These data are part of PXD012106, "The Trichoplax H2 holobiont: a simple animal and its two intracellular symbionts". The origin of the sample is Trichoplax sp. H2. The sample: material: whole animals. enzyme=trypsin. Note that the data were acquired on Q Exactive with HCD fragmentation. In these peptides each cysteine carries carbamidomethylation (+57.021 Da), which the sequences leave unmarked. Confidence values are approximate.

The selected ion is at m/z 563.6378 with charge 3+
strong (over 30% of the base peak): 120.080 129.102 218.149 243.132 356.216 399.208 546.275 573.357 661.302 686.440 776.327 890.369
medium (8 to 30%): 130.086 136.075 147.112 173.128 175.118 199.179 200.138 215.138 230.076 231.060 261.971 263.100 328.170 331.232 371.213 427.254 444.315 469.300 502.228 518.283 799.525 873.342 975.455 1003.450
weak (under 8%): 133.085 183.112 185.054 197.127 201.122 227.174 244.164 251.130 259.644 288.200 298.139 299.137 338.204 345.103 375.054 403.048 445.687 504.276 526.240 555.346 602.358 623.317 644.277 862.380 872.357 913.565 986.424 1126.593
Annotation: imm(F) at 120.08, y1-H2O at 129.10, y1-NH3 at 130.09, y1 at 147.11, internal LL-CO at 199.18, y2-H2O at 200.14, y2-NH3 at 201.12, internal LE-CO at 215.14, y2 at 218.15, internal LL at 227.17, internal DN at 230.08, internal DD at 231.06, internal LE at 243.13, internal FD at 263.10, b3 at 328.17, y3 at 331.23, internal LLE-H2O at 338.20, internal DDN at 345.10, internal LLE at 356.22, a4 at 371.21, b4 at 399.21, internal ELLA at 427.25, y4 at 444.32, b8++ at 445.69, internal LLEL at 469.30, b9++ at 502.23, a5 at 518.28, b5 at 546.28, y5-H2O at 555.35, y5 at 573.36, b6-NH3 at 644.28, b6 at 661.30, y6 at 686.44, b7 at 776.33, y7 at 799.53, a8 at 862.38, b8-H2O at 872.36, b8-NH3 at 873.34, b8 at 890.37, y8 at 913.57, a9 at 975.46, b9-NH3 at 986.42, b9 at 1003.45, y10-NH3 at 1126.59
Putative peptide: RGNAFDDNLLELLAK (0.99)
Molecular formula: C74H121N21O24
Calculated mass: 1687.8893 Da
Precursor error: +1.3 ppm
Intensity explained: 89%
Protein match: Methyltransferase domain-containing protein (TRIADDRAFT_56139, B3RXA4)
Location: 145-159
Stretches of unproven order: R1-N3